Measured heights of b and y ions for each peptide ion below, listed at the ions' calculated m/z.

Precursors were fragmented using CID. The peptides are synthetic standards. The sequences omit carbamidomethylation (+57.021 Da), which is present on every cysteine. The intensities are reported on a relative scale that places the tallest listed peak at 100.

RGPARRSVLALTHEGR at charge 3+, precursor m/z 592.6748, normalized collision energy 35
175.119 3 y(1)
191.614 1 b(4)++
214.130 1 b(2)
232.140 42 y(2)
249.625 1 y(4)++
269.664 3 b(5)++
300.148 2 y(5)++
311.183 1 b(3)
347.715 27 b(6)++
356.690 11 y(6)++
361.183 3 y(3)
382.220 10 b(4)
391.231 1 b(7)++
392.209 2 y(7)++
448.751 2 y(8)++
497.307 5 b(9)++
498.242 7 y(4)
498.285 7 y(9)++
532.825 4 b(10)++
538.321 14 b(5)
599.290 8 y(5)
619.852 21 y(11)++
694.422 9 b(6)
697.902 3 y(12)++
708.421 39 b(13)++
712.374 6 y(6)
733.421 3 y(13)++
772.942 100 b(14)++
781.454 8 b(7)
781.947 12 y(14)++
783.411 11 y(7)
801.453 37 b(15)++
810.458 42 y(15)++
880.522 1 b(8)
896.495 6 y(8)
993.606 1 b(9)
995.563 7 y(9)
1064.644 12 b(10)
1082.595 17 y(10)
1238.696 1 y(11)
1544.877 1 b(14)

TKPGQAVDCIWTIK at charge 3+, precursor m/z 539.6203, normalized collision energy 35
181.126 1 y(3)++
230.150 78 b(2)
256.645 2 b(5)++
260.197 9 y(2)
274.166 3 y(4)++
292.164 9 b(6)++
330.708 4 y(5)++
341.698 23 b(7)++
361.245 42 y(3)
384.224 2 b(4)
399.211 23 b(8)++
410.723 28 y(6)++
468.236 53 y(7)++
479.227 13 b(9)++
512.283 16 b(5)
517.771 19 y(8)++
535.769 1 b(10)++
547.324 67 y(4)
553.289 7 y(9)++
583.320 28 b(6)
617.318 6 y(10)++
628.808 9 b(11)++
645.829 2 y(11)++
660.408 38 y(5)
679.332 11 b(12)++
682.388 26 b(7)
735.874 19 b(13)++
758.403 4 y(13)++
797.415 9 b(8)
820.439 45 y(6)
935.466 100 y(7)
957.446 3 b(9)
1034.534 7 y(8)
1070.530 2 b(10)
1105.571 2 y(9)
1290.651 1 y(11)

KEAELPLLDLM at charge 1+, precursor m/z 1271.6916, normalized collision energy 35
378.169 1 y(3)
458.225 1 b(4)
491.253 1 y(4)
571.309 23 b(5)
604.337 1 y(5)
668.361 4 b(6)
701.390 54 y(6)
781.445 22 b(7)
814.474 16 y(7)
894.529 64 b(8)
943.517 1 y(8)
1009.556 97 b(9)
1014.554 2 y(9)
1122.641 100 b(10)
1143.597 3 y(10)

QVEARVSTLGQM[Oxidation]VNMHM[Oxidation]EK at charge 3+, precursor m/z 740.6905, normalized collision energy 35
212.099 1 y(3)++
228.134 6 b(2)
276.155 17 y(2)
342.195 4 b(6)++
346.149 4 y(5)++
357.177 13 b(3)
403.170 11 y(6)++
423.191 36 y(3)
436.235 10 b(8)++
452.704 7 y(7)++
521.288 16 b(10)++
526.222 20 y(8)++
560.250 62 y(4)
584.315 18 b(5)
590.251 13 y(9)++
618.762 66 y(10)++
658.835 38 b(12)++
675.304 40 y(11)++
683.383 20 b(6)
691.290 42 y(5)
725.828 35 y(12)++
765.391 7 b(14)++
769.344 21 y(13)++
770.416 13 b(7)
805.333 71 y(6)
818.878 31 y(14)++
871.463 31 b(8)
899.440 40 b(16)++
904.402 42 y(7)
932.447 42 y(16)++
972.958 18 b(17)++
984.547 23 b(9)
996.969 100 y(17)++
1041.569 23 b(10)
1046.503 31 y(18)++
1051.437 34 y(8)
1169.627 13 b(11)
1179.495 8 y(9)
1236.517 14 y(10)
1316.663 5 b(12)
1349.601 3 y(11)
1415.731 1 b(13)

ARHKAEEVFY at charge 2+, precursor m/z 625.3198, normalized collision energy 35
182.081 1 y(1)
228.146 1 b(2)
329.150 10 y(2)
347.193 1 b(6)++
365.204 3 b(3)
411.714 3 b(7)++
428.218 1 y(3)
443.221 1 y(7)++
461.249 23 b(8)++
493.299 6 b(4)
511.751 2 y(8)++
534.783 100 b(9)++
557.261 2 y(4)
564.336 3 b(5)
686.303 1 y(5)
693.379 5 b(6)
757.340 1 y(6)
822.422 5 b(7)
885.435 1 y(7)
921.490 19 b(8)
1022.494 2 y(8)
1068.558 1 b(9)
1178.595 1 y(9)

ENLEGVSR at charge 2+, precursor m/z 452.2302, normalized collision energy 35
175.119 4 y(1)
244.093 7 b(2)
262.151 100 y(2)
274.145 1 y(5)++
330.687 8 y(6)++
357.177 4 b(3)
361.219 9 y(3)
387.709 1 y(7)++
418.241 92 y(4)
486.219 4 b(4)
543.241 1 b(5)
547.283 37 y(5)
642.309 2 b(6)
660.367 13 y(6)
729.341 1 b(7)
774.410 1 y(7)

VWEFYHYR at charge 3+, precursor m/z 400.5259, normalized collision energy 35
175.119 2 y(1)
238.124 3 y(3)++
286.155 31 b(2)
319.656 3 y(4)++
338.182 6 y(2)
393.190 11 y(5)++
415.198 1 b(3)
431.698 1 b(6)++
457.711 96 y(6)++
475.241 5 y(3)
513.229 1 b(7)++
550.751 100 y(7)++
562.266 1 b(4)
638.305 5 y(4)
725.329 1 b(5)
785.373 4 y(5)
862.388 1 b(6)
914.416 1 y(6)